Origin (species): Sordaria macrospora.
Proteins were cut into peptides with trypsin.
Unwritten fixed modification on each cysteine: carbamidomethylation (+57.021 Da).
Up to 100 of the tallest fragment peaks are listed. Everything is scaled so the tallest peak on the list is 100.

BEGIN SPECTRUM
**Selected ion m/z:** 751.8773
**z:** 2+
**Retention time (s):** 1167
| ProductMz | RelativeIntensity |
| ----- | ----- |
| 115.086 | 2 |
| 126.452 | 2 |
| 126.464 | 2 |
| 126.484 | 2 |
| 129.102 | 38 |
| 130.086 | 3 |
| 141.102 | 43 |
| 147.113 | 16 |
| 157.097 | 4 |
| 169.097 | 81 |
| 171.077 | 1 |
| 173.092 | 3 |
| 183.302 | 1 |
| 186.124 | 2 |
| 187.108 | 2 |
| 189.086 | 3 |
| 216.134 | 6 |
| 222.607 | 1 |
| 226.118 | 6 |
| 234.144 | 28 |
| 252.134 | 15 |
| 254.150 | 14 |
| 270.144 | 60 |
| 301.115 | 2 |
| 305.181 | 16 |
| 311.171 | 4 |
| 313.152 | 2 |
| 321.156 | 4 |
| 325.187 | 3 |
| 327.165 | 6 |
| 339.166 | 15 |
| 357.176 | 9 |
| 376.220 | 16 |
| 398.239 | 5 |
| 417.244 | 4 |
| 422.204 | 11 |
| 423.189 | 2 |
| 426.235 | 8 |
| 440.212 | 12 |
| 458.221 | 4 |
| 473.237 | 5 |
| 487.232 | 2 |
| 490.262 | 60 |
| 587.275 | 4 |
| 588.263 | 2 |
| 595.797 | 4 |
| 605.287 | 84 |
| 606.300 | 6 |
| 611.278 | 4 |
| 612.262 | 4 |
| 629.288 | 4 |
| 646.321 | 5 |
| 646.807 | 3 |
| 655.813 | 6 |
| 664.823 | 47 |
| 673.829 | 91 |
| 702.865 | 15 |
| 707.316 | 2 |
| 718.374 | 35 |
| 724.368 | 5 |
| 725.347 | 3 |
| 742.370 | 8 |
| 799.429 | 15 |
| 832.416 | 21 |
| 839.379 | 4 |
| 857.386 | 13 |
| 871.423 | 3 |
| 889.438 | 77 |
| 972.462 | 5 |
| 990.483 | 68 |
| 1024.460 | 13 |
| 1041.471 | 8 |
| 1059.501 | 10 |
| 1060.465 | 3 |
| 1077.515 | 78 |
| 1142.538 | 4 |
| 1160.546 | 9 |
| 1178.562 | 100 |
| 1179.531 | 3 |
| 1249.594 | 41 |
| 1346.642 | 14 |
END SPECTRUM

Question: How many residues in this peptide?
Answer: It has 16 residues.

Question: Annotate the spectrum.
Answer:
m/z 147.113: y1
m/z 234.144: y2
m/z 305.181: y3
m/z 376.220: y4
m/z 490.262: y5
m/z 605.287: y6
m/z 718.374: y7
m/z 832.416: y8
m/z 889.438: y9
m/z 990.483: y10
m/z 1077.515: y11
m/z 1178.562: y12
m/z 1249.594: y13
m/z 1346.642: y14
m/z 673.829: y14^2
m/z 157.097: b2
m/z 254.150: b3
m/z 325.187: b4
m/z 426.235: b5
m/z 130.086: y1-NH3
m/z 216.134: y2-H2O
m/z 473.237: y5-NH3
m/z 587.275: y6-H2O
m/z 588.263: y6-NH3
m/z 871.423: y9-H2O
m/z 487.232: y10-NH3^2
m/z 1059.501: y11-H2O
m/z 1160.546: y12-H2O
m/z 664.823: y14-H2O^2
m/z 129.102: a2
m/z 398.239: a5
m/z 141.102: internal PA-CO
m/z 169.097: internal PA
m/z 171.077: internal TS-H2O
m/z 173.092: internal AT
m/z 189.086: internal TS
m/z 252.134: internal PAT-H2O
m/z 270.144: internal PAT
m/z 301.115: internal N(deam)NA
m/z 357.176: internal PATS
m/z 458.221: internal PATST

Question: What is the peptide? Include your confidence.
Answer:
  GVPATSTGNLN(deam)NAASK, very high, 98%

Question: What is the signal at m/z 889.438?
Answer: It is y9 at m/z 889.438: the last 9 residues (GNLNNAASK), charge 1+.

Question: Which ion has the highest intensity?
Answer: At m/z 1178.562: y12, corresponding to the last 12 residues (TSTGNLNNAASK), charge 1+.

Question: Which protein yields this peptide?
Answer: Cytochrome b-c1 complex subunit 2, mitochondrial (SMACR_07797, A0A8S8ZML6), residues 229 to 244.